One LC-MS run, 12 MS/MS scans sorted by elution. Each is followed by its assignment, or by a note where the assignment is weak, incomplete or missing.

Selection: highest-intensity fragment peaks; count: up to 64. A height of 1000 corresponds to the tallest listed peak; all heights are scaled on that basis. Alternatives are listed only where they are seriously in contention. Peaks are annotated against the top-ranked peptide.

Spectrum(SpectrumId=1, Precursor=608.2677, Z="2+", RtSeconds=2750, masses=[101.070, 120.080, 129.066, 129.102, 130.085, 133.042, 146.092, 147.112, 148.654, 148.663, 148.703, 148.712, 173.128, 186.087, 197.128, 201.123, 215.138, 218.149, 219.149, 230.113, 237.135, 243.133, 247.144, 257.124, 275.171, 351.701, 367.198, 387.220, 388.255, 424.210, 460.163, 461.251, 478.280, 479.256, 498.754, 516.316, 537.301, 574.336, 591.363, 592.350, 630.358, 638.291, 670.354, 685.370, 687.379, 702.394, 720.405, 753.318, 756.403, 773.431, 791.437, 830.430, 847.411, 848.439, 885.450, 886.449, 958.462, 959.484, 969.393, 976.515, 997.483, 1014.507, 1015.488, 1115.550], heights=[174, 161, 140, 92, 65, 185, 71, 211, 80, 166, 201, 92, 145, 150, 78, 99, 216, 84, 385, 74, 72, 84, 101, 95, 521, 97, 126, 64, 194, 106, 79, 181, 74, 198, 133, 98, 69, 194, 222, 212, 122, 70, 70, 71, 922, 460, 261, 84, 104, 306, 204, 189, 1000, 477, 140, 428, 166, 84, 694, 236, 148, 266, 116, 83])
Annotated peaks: y_5 = 638.291 | y_6 = 753.318 | y_8 = 969.393 | b_2 = 247.144 | a_2 = 219.149 | imm(F) = 120.080
Ranked matches:
- FVSEDDRNSF (tentative, 45%)

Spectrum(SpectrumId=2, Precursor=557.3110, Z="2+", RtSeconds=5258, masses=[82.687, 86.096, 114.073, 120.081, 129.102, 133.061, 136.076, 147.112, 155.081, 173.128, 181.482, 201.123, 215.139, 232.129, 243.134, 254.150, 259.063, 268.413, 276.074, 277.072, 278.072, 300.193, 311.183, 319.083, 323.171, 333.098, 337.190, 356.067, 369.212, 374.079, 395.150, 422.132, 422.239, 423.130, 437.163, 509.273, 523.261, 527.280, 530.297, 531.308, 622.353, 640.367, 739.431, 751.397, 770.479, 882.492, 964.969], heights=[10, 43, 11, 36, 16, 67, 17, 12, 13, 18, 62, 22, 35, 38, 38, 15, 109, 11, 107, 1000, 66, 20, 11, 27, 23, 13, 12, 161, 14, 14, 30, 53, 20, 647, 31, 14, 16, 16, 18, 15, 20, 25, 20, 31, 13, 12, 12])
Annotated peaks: y_1 = 133.061 | y_2 = 232.129 | y_5 = 531.308 | b_2 = 243.134 | b_9 = 882.492 | b_8-H2O = 751.397 | a_2 = 215.139 | imm(L/I) = 86.096
Ranked matches:
- IEPGVSVSLVN (leaning, 65%)

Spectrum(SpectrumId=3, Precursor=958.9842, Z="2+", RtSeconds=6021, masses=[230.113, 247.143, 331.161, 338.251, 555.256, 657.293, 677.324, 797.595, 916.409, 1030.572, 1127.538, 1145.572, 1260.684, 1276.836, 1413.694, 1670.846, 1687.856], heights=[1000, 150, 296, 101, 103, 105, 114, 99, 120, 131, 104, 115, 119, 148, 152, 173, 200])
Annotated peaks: y_2 = 230.113 | y_3 = 331.161 | y_15 = 1670.846 | b_2 = 247.143 | b_9 = 1030.572 | b_10 = 1145.572 | b_15 = 1687.856
Ranked matches:
- FVVDVDKNIDINDVTPN (fairly confident, 90%)

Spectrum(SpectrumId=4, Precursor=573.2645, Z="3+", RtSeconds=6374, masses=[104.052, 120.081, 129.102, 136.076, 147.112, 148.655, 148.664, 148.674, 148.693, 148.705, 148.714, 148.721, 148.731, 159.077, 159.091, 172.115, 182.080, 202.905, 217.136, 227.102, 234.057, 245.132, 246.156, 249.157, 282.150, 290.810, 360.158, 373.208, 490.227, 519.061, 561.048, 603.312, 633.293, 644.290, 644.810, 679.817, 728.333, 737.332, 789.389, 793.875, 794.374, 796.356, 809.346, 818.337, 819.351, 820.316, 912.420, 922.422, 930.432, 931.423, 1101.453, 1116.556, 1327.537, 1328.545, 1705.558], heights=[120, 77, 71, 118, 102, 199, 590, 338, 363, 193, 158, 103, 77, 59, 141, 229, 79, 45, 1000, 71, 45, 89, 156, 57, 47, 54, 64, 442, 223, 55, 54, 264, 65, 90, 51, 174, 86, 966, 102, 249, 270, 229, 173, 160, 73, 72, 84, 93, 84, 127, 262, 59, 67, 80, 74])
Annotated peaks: y_1 = 147.112 | y_3 = 373.208 | y_5 = 633.293 | y_6 = 796.356 | y_11 2+ = 644.290 | y_12 2+ = 679.817 | y_13 2+ = 737.332 | y_14 2+ = 793.875 | b_2 = 245.132 | b_3 = 360.158 | b_8 = 809.346 | b_9 = 922.422 | y_1-H2O = 129.102 | y_13-H2O 2+ = 728.333 | a_2 = 217.136 | internal EP = 227.102 | imm(M) = 104.052 | imm(Y) = 136.076 | y_14 2+ 13C = 794.374
Ranked matches:
- MIDAGDALIYMEPEK, carrying a sodium ion in place of a proton (+21.982 Da) at an undetermined site (fairly confident, 90%)

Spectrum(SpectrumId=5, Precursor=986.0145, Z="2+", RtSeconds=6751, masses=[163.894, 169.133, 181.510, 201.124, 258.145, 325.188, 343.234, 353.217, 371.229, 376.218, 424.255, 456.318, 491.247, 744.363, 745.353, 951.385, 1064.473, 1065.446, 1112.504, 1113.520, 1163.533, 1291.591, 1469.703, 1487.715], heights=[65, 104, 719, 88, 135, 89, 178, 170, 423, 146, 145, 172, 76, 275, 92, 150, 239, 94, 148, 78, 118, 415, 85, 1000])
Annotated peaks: y_4 = 376.218 | y_5 = 491.247 | y_9 = 951.385 | y_10 = 1064.473 | y_11 = 1163.533 | y_13 = 1291.591 | y_15 = 1487.715 | y_15 2+ = 744.363 | b_2 = 201.124 | b_4 = 371.229 | y_3-NH3 = 258.145 | y_15-H2O = 1469.703 | b_4-H2O = 353.217 | a_4 = 343.234 | internal PVGA = 325.188 | internal PVGAV = 424.255
Ranked matches:
- ISLGLPVGAVINC[+57.0215]ADN[+0.9840]TGAK (fairly confident, 85%)

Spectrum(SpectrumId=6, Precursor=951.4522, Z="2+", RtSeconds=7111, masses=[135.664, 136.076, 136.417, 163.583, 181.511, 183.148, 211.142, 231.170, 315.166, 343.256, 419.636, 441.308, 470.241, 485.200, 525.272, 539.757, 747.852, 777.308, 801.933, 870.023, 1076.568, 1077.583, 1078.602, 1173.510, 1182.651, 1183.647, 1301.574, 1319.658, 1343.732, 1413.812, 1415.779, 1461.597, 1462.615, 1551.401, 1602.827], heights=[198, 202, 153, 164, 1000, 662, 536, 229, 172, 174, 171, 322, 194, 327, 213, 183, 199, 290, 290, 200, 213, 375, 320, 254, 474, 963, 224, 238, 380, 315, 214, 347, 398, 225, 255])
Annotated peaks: y_2 = 231.170 | y_4 = 441.308 | b_7 = 777.308 | b_11 = 1173.510 | b_12 = 1301.574 | b_13 = 1461.597 | imm(Y) = 136.076
Ranked matches:
- YEPDSANPDALQC[+57.0215]PIVL (fairly confident, 85%)

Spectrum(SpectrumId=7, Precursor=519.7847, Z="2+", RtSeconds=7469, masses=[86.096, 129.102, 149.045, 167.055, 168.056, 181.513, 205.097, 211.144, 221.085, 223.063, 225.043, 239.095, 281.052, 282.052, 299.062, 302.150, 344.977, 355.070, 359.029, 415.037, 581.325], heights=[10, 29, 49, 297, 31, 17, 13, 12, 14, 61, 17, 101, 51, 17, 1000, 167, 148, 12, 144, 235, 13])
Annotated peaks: y_1 = 205.097 | y_2 = 302.150 | a_2 = 129.102 | imm(L/I) = 86.096
Ranked matches:
- GVGAEPLLPW (tentative, 55%)

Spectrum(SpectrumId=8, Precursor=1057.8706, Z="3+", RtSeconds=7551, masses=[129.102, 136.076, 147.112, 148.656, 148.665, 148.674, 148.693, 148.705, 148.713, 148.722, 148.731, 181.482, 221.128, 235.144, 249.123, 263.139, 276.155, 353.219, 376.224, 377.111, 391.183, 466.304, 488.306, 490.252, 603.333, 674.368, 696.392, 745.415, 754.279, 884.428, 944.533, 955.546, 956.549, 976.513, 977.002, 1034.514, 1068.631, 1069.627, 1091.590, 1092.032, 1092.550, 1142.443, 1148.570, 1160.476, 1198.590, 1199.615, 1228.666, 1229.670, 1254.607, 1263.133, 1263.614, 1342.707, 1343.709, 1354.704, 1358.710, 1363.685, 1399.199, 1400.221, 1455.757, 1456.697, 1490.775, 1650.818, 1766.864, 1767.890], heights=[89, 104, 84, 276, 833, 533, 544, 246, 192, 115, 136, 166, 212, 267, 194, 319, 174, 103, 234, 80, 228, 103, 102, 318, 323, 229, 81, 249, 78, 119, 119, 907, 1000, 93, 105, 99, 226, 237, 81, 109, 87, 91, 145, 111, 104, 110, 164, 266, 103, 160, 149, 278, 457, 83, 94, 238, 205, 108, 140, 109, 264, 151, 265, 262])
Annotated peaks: y_1 = 147.112 | y_4 = 488.306 | y_5 = 603.333 | y_8 = 944.533 | y_15 = 1766.864 | y_17 2+ = 976.513 | y_21 2+ = 1198.590 | y_22 2+ = 1263.133 | b_2 = 263.139 | b_3 = 376.224 | b_26 2+ = 1456.697 | y_1-H2O = 129.102 | y_22-NH3 2+ = 1254.607 | a_2 = 235.144 | imm(Y) = 136.076
Ranked matches:
- VYLASLETLDN[+0.9840]GKPFQESYALDLDEVIK (leaning, 65%)
- VYLASLETLDNGKPFQ[+0.9840]ESYALDLDEVIK (doubtful, 25%)
Localization is not certain.

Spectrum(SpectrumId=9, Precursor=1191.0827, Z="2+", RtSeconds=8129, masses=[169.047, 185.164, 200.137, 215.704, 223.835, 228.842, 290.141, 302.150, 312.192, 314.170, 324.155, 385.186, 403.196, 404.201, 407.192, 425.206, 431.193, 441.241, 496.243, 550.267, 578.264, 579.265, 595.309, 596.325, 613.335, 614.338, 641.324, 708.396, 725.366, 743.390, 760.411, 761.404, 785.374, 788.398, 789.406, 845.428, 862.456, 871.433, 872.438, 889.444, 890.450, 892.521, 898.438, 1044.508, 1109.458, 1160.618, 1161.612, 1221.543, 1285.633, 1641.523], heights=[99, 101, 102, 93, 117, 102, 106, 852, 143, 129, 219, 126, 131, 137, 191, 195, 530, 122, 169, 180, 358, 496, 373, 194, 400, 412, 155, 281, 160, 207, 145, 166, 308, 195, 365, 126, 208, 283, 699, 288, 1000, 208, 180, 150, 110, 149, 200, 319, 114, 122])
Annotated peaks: y_11 = 1160.618 | b_3 = 314.170 | b_10 = 1221.543 | y_11 13C = 1161.612
Ranked matches:
- EAILNDEIYC[+57.0215]PPETAVLLASY (tentative, 60%)

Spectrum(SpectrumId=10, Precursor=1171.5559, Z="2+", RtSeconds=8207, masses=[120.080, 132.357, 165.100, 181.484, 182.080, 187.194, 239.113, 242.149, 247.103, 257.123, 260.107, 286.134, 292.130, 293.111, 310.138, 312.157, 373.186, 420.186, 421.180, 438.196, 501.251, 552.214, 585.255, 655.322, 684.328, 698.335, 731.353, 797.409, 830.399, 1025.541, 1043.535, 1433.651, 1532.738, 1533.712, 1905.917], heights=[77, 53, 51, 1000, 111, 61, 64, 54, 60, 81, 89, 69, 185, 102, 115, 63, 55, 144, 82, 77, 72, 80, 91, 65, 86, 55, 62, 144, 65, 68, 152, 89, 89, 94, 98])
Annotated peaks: y_1 = 182.080 | y_2 = 310.138 | y_3 = 438.196 | b_5 = 585.255 | b_6 = 684.328 | b_7 = 797.409 | b_9 = 1043.535 | b_13 = 1433.651 | b_14 = 1532.738 | y_2-H2O = 292.130 | y_2-NH3 = 293.111 | y_3-H2O = 420.186 | y_4-NH3 = 552.214 | b_9-H2O = 1025.541 | internal PDV = 312.157 | internal QLM = 373.186 | imm(F) = 120.080
Ranked matches:
- DKEPDVLFVGDSMVQLMQQY (fairly confident, 90%)

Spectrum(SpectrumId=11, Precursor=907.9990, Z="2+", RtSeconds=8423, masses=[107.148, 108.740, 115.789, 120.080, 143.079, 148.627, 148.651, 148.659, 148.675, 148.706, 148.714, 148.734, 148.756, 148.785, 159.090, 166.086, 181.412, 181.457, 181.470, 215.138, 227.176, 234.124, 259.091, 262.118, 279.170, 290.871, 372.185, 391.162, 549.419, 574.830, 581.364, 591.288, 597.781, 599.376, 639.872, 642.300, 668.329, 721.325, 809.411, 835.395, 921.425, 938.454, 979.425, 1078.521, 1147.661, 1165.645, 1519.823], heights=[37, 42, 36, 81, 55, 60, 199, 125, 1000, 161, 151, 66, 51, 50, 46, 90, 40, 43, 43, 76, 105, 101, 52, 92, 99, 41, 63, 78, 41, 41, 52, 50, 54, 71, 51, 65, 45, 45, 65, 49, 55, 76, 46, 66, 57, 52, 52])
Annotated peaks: y_1 = 166.086 | y_2 = 279.170 | b_2 = 227.176 | b_6 = 599.376 | b_6-H2O = 581.364 | imm(F) = 120.080
Ranked matches:
- LLLTGTPLQNNLEELF (fairly confident, 90%)

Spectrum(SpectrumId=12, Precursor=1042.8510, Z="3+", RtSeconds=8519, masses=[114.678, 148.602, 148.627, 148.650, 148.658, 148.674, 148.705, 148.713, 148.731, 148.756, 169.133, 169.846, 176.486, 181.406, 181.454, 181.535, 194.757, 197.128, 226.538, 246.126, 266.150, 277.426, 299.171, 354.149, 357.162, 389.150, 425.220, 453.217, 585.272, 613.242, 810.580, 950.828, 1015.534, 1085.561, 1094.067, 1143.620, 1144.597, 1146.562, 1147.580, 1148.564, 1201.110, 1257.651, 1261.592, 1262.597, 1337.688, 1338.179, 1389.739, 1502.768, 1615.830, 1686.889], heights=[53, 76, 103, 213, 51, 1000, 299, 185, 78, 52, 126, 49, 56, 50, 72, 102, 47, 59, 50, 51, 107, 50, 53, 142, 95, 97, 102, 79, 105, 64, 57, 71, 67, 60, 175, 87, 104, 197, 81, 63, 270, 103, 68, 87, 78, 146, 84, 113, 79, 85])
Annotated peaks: y_9 = 1146.562 | y_10 = 1261.592 | y_12 = 1502.768 | y_14 = 1686.889 | y_19 2+ = 1094.067 | y_21 2+ = 1201.110 | y_22 2+ = 1257.651 | b_3 = 354.149 | b_4 = 453.217 | b_5 = 613.242 | y_19-NH3 2+ = 1085.561 | a_4 = 425.220 | internal NIA = 299.171 | internal PVC[+57.0215] = 357.162 | internal C[+57.0215]ID = 389.150 | internal PVC[+57.0215]ID = 585.272 | y_10 13C = 1262.597
Ranked matches:
- C[+39.9949]LPVC[+57.0215]IDVGTDNIALLKDPFYMGLYQK (tentative, 40%)

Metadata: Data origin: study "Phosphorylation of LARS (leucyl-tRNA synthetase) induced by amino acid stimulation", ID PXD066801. Sampled organism(s): Homo sapiens. Conditions of this sample: strain: HEK293T; material: cells; genotype: overexpression of FLAG-tagged LARS; extract: anti-FLAG affinity purification, in-gel digest of LARS band. Enzymatic digestion was performed using trypsin. The experiment used Orbitrap Eclipse as its mass spectrometer.